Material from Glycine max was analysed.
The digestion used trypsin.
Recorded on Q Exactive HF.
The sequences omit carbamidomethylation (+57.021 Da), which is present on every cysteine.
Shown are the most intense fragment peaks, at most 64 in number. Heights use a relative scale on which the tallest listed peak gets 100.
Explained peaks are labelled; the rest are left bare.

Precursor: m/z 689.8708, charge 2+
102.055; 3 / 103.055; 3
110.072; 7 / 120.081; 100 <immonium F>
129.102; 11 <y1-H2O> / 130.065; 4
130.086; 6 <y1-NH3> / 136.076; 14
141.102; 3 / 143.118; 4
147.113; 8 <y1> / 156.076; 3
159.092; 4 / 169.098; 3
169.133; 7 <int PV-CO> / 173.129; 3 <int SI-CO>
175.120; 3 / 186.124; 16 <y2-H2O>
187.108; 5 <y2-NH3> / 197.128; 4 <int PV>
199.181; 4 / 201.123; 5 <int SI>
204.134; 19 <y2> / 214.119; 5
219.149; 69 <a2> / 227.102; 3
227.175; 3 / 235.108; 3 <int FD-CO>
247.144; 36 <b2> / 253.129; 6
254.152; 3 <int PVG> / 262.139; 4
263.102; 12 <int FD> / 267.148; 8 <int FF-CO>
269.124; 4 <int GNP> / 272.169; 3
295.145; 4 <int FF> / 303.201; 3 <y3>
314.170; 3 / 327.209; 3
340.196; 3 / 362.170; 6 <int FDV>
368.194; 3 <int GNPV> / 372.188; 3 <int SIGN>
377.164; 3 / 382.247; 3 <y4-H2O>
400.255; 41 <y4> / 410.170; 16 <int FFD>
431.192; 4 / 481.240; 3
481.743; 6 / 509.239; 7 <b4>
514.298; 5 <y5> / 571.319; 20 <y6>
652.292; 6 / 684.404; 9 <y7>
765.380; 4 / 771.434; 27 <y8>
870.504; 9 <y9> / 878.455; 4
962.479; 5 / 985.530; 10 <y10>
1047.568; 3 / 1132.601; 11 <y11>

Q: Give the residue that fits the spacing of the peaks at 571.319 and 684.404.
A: Observed difference: 113.085. Matching residue: leucine or isoleucine (L/I). Residue mass: 113.084.

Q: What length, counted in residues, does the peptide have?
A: Its length is 13 residues.

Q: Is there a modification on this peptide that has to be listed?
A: No, there is none to report.

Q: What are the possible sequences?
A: VFFDVSIGNPVGK
Probability correct: 99%